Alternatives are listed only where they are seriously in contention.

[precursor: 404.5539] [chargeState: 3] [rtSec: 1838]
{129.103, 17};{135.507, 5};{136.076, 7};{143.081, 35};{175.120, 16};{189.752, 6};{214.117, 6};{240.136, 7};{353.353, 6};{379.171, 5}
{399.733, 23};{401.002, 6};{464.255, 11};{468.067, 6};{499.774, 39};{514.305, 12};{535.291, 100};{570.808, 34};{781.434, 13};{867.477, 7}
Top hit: AAAAEGARPLER
Conf.: 99%
Mods: none
Molecular formula: C50H86N18O17
Backbone bonds with an ion: 7 of 11
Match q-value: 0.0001
Protein's organism: Mus musculus
Observed mass: 1210.640 Da
Residues the ladder does not order: G6-R8, P9-E11
Matched peaks:
m/z 143.081: b2
m/z 175.120: y1
m/z 214.117: b3
m/z 399.733: y7 2+
m/z 464.255: y8 2+
m/z 499.774: y9 2+
m/z 514.305: y4
m/z 535.291: y10 2+
m/z 570.808: y11 2+
m/z 781.434: y7-NH3

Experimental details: Origin (species): Mus musculus. Proteins were subjected to digestion with trypsin. Tandem mass spectra were obtained on Orbitrap Exploris 480 by means of HCD fragmentation.